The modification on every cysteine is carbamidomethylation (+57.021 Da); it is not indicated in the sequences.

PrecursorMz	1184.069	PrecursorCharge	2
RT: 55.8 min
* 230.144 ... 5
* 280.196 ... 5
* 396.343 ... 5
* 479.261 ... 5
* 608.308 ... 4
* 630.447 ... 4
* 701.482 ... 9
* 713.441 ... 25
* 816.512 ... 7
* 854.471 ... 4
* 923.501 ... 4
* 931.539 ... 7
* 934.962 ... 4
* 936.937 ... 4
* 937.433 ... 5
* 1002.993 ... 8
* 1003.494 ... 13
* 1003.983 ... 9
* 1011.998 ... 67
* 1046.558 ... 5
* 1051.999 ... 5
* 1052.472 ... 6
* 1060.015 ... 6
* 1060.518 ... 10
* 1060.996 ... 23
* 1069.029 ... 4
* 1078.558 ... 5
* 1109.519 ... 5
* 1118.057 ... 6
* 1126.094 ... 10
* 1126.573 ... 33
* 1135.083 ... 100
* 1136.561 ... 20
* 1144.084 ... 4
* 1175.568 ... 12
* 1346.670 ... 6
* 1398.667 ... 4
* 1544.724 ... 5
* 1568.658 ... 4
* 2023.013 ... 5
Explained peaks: 396.343 y3, 630.447 y5, 701.482 y6, 816.512 y7, 931.539 y8, 1046.558 y9, 1346.670 y12, 1060.996 y19++, 854.471 b8, 1052.472 b19++, 1544.724 y14-H3PO4, 934.962 y17-H3PO4++, 2023.013 y19-H3PO4, 1011.998 y19-H3PO4++, 1051.999 y19-H2O++, 1118.057 y20-H2O++, 230.144 b2-NH3, 923.501 b9-H3PO4, 1060.015 b20-H3PO4++, 1135.083 p-H3PO4++, 1175.568 p-NH3++, 280.196 int. FK(+4), 479.261 int. PGPNI, 608.308 int. PGPNIE, 1060.518 b20-H3PO4++ isotope
Best candidate: NK(+4)PGPNIES(ph)GNEDDDASFK(+4)IK(+4) (very high, 99%)
Theoretical neutral mass: 2366.1181 Da
Cleavages seen: 10 of 20
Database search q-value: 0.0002
Protein match: Eukaryotic translation initiation factor 5B (EIF5B, O60841)
Location: 206-226
Species: Homo sapiens
Order not shown by the fragments: N1-K2, P3-E8, G10-E12, S17-F18, I20-K21

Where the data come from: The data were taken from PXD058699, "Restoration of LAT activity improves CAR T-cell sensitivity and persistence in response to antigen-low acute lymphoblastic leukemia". Source species: Homo sapiens. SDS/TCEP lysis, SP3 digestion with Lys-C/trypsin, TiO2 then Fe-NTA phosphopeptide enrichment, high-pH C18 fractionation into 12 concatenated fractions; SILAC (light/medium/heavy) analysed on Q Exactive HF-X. Proteolysis: trypsin. MS instrument: Q Exactive HF-X | fragmentation: HCD.